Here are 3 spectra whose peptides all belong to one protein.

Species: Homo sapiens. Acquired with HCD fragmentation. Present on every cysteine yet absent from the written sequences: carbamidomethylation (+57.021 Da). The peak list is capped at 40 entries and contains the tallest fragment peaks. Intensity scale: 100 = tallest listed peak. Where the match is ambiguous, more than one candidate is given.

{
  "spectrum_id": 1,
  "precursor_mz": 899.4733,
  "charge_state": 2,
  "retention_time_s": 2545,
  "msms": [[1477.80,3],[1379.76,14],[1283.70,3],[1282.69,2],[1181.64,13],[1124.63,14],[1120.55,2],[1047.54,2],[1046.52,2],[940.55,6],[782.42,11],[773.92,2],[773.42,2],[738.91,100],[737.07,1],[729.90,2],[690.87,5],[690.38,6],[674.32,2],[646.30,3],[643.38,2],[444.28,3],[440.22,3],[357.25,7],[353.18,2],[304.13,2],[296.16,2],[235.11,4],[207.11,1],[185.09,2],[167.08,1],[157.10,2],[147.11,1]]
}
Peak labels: 738.91 (y15^2), 1124.63 (y11), 1379.76 (y14), 1181.64 (y12), 782.42 (y16^2), 357.25 (y3), 690.38 (y14^2), 940.55 (y9), 235.11 (b2), 1283.70 (y13 13C), 444.28 (y4), 440.22 (int. PTGPS), 185.09 (int. SP), 1282.69 (y13), 296.16 (int. PPT), 157.10 (int. SP-CO), 773.92 (y16-NH3^2), 729.90 (y15-H2O^2), 773.42 (y16-H2O^2), 674.32 (b7), 643.38 (y6), 353.18 (int. PPTG), 304.13 (b3-H2O), 147.11 (y1), 167.08 (int. SP-H2O), 207.11 (a2)
ID: SFSPPTGPSPSLAQSPLK, near certain, 99%

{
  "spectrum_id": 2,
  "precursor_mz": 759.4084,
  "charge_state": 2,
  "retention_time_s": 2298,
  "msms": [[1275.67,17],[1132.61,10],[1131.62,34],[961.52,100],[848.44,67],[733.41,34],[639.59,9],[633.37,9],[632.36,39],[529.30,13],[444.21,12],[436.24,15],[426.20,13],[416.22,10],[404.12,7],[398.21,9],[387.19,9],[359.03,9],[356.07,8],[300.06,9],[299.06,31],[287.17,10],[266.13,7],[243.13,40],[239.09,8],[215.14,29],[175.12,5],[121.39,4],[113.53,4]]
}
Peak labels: 961.52 (y9), 848.44 (y8), 243.13 (b2), 632.36 (y6), 733.41 (y7), 1131.62 (y11), 215.14 (a2), 1275.67 (y13), 436.24 (y4), 426.20 (b5-H2O), 444.21 (b5), 387.19 (b4)
ID: LEGSGILDTPVTSTK, near certain, 99%

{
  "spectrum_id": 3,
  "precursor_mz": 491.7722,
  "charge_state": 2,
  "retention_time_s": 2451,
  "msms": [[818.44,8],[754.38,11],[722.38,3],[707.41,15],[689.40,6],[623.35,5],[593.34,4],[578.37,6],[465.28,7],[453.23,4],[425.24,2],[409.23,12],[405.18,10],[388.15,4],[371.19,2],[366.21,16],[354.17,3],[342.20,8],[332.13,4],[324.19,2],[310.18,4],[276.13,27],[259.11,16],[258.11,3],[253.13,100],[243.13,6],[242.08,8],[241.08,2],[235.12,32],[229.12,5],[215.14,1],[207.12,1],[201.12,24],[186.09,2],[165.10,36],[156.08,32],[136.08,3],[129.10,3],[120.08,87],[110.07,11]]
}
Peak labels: 253.13 (y2), 120.08 (imm. F), 235.12 (y2-H2O), 156.08 (y1), 276.13 (b2), 259.11 (b2-NH3), 366.21 (y3), 707.41 (y6), 409.23 (y7-H2O^2), 110.07 (imm. H), 405.18 (b3), 342.20 (int. ELV), 818.44 (y7-NH3), 465.28 (y4), 578.37 (y5), 243.13 (int. EL), 689.40 (y6-H2O), 388.15 (b3-NH3), 258.11 (int. QE), 371.19 (int. QEL), 324.19 (int. ELV-H2O), 215.14 (int. EL-CO)
ID: FQELVLPH, near certain, 99%

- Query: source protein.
  Nuclear receptor subfamily 4immunitygroup A member 1 (NR4A1, P22736).

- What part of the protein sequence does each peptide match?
  SFSPPTGPSPSLAQSPLK (191-208), LEGSGILDTPVTSTK (240-254), FQELVLPH (387-394).

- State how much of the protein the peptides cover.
  Coverage by residue: 41 of 598 (7%).